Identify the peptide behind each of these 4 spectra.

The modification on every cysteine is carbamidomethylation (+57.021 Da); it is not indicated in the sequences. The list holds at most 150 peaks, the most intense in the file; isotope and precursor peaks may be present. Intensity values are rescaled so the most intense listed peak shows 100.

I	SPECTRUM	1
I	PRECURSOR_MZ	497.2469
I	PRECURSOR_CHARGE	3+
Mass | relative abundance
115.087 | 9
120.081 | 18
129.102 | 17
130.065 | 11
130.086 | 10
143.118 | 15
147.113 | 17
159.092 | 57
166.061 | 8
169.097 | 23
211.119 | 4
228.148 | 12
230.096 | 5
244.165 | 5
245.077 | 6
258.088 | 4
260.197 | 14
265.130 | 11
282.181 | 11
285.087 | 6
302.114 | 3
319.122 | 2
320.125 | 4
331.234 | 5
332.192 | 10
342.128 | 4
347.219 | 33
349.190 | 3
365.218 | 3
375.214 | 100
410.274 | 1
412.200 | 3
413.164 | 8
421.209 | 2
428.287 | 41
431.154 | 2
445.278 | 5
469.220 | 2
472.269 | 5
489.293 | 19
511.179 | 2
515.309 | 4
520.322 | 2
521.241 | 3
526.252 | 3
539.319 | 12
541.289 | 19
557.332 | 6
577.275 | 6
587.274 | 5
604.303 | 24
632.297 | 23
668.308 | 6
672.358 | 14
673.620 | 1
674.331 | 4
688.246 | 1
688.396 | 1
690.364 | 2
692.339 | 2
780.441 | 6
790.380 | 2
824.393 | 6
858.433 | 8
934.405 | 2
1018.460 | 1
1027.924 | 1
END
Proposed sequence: RAFPCWDEPAIK
How sure: 0.99
Runners-up: none found
Precursor mass error: +0.3 ppm | Backbone bonds with an ion: 10 of 11 | Protein's organism: Mus musculus
Assigned peaks:
- immonium F, 120.08
- y1-H2O, 129.10
- y1-NH3, 130.09
- y1, 147.11
- immonium W, 159.09
- int PA, 169.10
- b2-NH3, 211.12
- b2, 228.15
- int PC-CO, 230.10
- int DE, 245.08
- int PC, 258.09
- y2, 260.20
- int PAI, 282.18
- int WD, 302.11
- y3, 331.23
- int DEP, 342.13
- a3, 347.22
- b3, 375.21
- y4-H2O, 410.27
- int DEPA, 413.16
- y7-NH3++, 421.21
- y4, 428.29
- int WDE, 431.15
- b4, 472.27
- y5-H2O, 539.32
- y5, 557.33
- a5, 604.30
- b5, 632.30
- y6, 672.36
- y7, 858.43
- y8, 1018.46

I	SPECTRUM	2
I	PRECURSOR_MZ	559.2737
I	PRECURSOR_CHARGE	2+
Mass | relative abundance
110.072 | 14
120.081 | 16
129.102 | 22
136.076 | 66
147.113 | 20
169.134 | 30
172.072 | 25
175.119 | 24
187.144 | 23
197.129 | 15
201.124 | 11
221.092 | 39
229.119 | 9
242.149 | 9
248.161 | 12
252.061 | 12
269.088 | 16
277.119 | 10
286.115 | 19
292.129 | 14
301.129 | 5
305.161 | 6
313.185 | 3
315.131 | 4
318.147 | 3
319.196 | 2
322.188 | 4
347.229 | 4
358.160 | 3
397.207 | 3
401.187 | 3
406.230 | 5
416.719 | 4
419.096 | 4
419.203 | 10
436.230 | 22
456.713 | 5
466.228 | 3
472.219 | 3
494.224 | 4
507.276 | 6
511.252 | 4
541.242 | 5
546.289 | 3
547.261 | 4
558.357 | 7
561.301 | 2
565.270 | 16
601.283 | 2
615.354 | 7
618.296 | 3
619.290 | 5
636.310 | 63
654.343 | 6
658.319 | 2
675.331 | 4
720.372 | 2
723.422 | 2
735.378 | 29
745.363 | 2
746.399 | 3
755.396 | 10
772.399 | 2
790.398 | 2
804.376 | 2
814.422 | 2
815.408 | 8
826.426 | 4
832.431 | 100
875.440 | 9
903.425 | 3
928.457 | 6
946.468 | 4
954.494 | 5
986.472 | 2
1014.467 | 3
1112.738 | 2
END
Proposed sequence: NGNPVAENFR
How sure: 0.99
Runners-up: none found
Precursor mass error: +1.5 ppm | Backbone bonds with an ion: 8 of 9 | Protein's organism: Mus musculus
Assigned peaks:
- immonium F, 120.08
- int PV-CO, 169.13
- b2, 172.07
- y1, 175.12
- int PV, 197.13
- b3-NH3, 269.09
- b3, 286.12
- y2-NH3, 305.16
- int AEN, 315.13
- y2, 322.19
- int PVAE, 397.21
- y7++, 416.72
- y3-NH3, 419.20
- y3, 436.23
- int PVAEN, 511.25
- y4-H2O, 547.26
- y4, 565.27
- y5-H2O, 618.30
- y5-NH3, 619.29
- y5, 636.31
- int PVAENF, 658.32
- y6, 735.38
- y7-H2O, 814.42
- y7-NH3, 815.41
- y7, 832.43
- y8-H2O, 928.46
- y8, 946.47
- y9-NH3, 986.47

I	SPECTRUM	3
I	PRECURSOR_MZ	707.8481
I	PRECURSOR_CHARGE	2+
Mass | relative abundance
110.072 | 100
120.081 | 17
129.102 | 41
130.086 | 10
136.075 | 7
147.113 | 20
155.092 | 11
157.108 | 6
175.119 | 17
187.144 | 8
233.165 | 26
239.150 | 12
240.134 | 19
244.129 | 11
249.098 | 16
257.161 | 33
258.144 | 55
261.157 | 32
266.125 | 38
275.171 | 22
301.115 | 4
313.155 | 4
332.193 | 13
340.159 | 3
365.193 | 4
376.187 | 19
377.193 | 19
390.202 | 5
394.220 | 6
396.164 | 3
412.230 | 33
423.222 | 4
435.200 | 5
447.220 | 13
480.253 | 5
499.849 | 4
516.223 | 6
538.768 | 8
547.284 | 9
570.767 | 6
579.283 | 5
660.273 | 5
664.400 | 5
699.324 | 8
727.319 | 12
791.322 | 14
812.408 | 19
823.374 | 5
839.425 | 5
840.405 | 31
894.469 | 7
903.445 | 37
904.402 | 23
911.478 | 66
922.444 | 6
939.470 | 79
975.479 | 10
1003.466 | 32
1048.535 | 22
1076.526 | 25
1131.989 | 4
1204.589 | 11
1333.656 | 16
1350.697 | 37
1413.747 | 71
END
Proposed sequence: RM(+15.99)PDGSMLVHQK
How sure: 0.98
Runners-up: none found
Precursor mass error: -2.9 ppm | Backbone bonds with an ion: 7 of 11
Assigned peaks:
- immonium H, 110.07
- y1-H2O, 129.10
- y1-NH3, 130.09
- y1, 147.11
- y2-H2O, 257.16
- y2-NH3, 258.14
- y2, 275.17
- int VHQ, 365.19
- y3-H2O, 394.22
- b7++, 396.16
- y3, 412.23
- b4, 516.22
- b10++, 570.77
- b6, 660.27
- b7-CH4SO, 727.32
- b7, 791.32
- b8-CH4SO, 840.41
- b8, 904.40
- b9-CH4SO, 939.47
- a9, 975.48
- b9, 1003.47
- b10-CH4SO, 1076.53
- b11-CH4SO, 1204.59

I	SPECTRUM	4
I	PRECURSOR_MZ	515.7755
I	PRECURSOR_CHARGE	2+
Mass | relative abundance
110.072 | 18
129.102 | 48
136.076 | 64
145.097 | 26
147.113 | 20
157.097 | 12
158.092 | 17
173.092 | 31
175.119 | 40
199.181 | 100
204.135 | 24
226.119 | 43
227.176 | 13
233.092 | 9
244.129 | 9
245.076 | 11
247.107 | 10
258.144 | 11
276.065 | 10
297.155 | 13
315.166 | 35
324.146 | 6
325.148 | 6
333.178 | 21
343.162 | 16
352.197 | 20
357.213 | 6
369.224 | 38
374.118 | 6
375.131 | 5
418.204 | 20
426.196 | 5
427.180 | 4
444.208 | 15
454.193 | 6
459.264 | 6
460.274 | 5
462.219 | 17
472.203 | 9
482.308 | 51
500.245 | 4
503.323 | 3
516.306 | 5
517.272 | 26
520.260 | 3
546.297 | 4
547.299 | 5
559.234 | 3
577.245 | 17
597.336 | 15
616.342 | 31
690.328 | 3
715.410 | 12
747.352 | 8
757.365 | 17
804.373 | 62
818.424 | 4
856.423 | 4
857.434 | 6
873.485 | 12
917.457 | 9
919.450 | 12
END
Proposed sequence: LLTMSFYR
How sure: 0.90
Runners-up: none found
Precursor mass error: +4.6 ppm | Backbone bonds with an ion: 5 of 7 | Protein's organism: Mus musculus
Assigned peaks:
- immonium Y, 136.08
- y1-NH3, 158.09
- y1, 175.12
- a2, 199.18
- b2, 227.18
- y5-H2O++, 343.16
- b4, 459.26
- b5, 546.30
- y6, 804.37
- b7, 856.42
- y7, 917.46

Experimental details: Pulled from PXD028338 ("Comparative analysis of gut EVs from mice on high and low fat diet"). The sample under study is from Mus musculus. The study asks whether the gut senses metabolic changes and passes them to other tissues through extracellular vesicles. Small intestine-derived extracellular vesicles from mice fed a low-fat diet (healthy) or a high-fat diet (diet-induced prediabetes) were compared by label-free proteomics, with three mice per diet. Digest: trypsin. Run on Q Exactive HF.